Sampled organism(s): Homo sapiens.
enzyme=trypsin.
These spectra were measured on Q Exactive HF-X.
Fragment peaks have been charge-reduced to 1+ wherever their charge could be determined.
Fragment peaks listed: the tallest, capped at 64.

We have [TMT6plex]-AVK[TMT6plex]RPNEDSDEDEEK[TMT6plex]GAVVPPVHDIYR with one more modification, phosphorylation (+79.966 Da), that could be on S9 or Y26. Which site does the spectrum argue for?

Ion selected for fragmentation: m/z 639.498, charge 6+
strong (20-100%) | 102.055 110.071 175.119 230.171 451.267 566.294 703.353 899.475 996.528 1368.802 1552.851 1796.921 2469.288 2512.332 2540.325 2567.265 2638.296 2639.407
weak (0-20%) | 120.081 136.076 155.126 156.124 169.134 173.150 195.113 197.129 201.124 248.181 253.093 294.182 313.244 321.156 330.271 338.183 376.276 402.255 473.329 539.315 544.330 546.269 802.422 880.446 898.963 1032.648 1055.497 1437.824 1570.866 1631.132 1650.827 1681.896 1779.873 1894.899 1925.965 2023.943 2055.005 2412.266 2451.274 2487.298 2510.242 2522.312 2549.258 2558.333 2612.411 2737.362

The signal assigned to y5 at 703.353, y8 at 996.528 and b16 at 2567.265 is compatible with S9 and not with Y26. The site is S9: [TMT6plex]-AVK[TMT6plex]RPNEDS[Phospho]DEDEEK[TMT6plex]GAVVPPVHDIYR.

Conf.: 99%
Ion assignments: 2469.29: b16-H3PO4, 703.35: y5, 2540.33: b17-H3PO4, 230.17: cleaved tag, 2567.27: b16, 110.07: immonium H, 996.53: y8, 899.48: y7, 1368.80: b8, 566.29: y4, 2638.30: b17, 1552.85: b10-H3PO4, 451.27: y3, 1796.92: b12-H3PO4, 175.12: y1, 102.06: immonium E, 2639.41: b18-H3PO4, 1437.82: b9-H3PO4, 2412.27: b15-H3PO4, 1894.90: b12, 802.42: y6, 2510.24: b15, 1925.97: b13-H3PO4, 253.09: int(HD), 1779.87: b11, 2023.94: b13, 169.13: int(VP-CO), 136.08: immonium Y, 1681.90: b11-H3PO4, 2737.36: b18, 1650.83: b10, 2549.26: b16-H2O, 321.16: y2-NH3, 294.18: int(VPP), 2055.01: b14-H3PO4, 197.13: int(VP), 898.96: b12-H3PO4++, 544.33: int(EK[TMT6plex]G), 338.18: y2, 195.11: int(PP), 546.27: int(PPVHD)